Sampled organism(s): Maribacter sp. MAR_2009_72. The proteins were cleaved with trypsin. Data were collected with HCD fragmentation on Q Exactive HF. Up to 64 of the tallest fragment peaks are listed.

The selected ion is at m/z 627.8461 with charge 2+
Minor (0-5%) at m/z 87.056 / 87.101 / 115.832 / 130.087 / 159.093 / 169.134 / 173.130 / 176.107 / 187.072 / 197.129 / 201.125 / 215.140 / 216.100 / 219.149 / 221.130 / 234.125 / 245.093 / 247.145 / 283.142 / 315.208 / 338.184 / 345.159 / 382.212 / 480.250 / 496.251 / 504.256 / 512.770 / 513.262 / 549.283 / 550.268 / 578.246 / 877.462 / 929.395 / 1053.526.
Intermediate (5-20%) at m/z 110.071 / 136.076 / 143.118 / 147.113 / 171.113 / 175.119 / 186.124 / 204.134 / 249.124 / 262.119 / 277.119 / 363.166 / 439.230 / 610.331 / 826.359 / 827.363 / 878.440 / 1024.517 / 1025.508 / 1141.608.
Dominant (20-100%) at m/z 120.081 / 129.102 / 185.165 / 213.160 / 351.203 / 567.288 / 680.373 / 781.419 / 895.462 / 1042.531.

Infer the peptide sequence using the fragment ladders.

Precursor m/z 627.8461, charge 2+, neutral mass 1253.678 Da.

Reading from the C-terminal end, the y series starts at water plus a proton (19.018):
y1 175.119: +156.101 = R
y2 338.184: +163.065 = Y
y3 439.230: +101.046 = T
y4 567.288: +128.058 = Q
y5 680.373: +113.085 = L/I
y6 781.419: +101.046 = T
y7 895.462: +114.043 = N
y8 1042.531: +147.069 = F
y9 1141.608: +99.077 = V
Delta mass, final y ion to intact peptide (MH+): 113.08 = L/I

Calculated mass 1253.677 Da; matched peptide IVFNTLQTYR. The masses do not tell L from I, so that choice is not read from the ladders.

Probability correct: 99%
Ion assignments:
175.119: y1
338.184: y2
439.230: y3
567.288: y4
680.373: y5
781.419: y6
895.462: y7
1042.531: y8
1141.608: y9
213.160: b2
549.283: y4-H2O
382.212: y6-H2O++
878.440: y7-NH3
1024.517: y8-H2O
1025.508: y8-NH3
185.165: a2
197.129: TL-H2O internal
215.140: TL internal
216.100: NT internal
219.149: VF-CO internal
234.125: FN-CO internal
247.145: VF internal
262.119: FN internal
363.166: FNT internal
87.056: immonium N
120.081: immonium F
136.076: immonium Y